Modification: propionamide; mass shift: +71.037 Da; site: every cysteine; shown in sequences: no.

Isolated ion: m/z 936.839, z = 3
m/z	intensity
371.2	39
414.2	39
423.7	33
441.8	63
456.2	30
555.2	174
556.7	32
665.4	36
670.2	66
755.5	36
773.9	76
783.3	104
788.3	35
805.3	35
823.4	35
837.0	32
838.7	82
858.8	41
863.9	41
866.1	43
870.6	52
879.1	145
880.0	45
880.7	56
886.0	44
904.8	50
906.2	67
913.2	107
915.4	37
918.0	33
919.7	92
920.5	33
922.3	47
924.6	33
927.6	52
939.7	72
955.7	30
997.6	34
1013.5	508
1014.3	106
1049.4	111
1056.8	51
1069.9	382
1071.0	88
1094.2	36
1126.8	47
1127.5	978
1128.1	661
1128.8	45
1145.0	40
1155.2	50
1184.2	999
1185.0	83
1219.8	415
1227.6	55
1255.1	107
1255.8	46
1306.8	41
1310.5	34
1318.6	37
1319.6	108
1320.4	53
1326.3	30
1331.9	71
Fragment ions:
y14 2+: 773.9
y16 2+: 858.8
y19 2+: 1013.5
y20 2+: 1069.9
y21 2+: 1127.5
y22 2+: 1184.2
y23 2+: 1219.8
y24 2+: 1255.1
y26 3+: 913.2
b4: 371.2
b6: 555.2
b7: 670.2
b8: 783.3
b14 or y25 2+: 1319.6
Possible peptides:
  AVEAAIDLPLVVAGCNNAEKDGDLLVK - probable
PTMs: only the fixed ones | Calculated monoisotopic mass: 2807.4739 Da | Matched intensity: 56% | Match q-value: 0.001

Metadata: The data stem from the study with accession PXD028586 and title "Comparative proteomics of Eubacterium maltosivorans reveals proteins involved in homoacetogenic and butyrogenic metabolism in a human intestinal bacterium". Sample source (organism): Eubacterium maltosivorans. Proteolysis was carried out with trypsin. Peptides were fragmented with CID and the spectra were recorded on LTQ Orbitrap. MS2 resolution: low (0.5 m/z tolerance).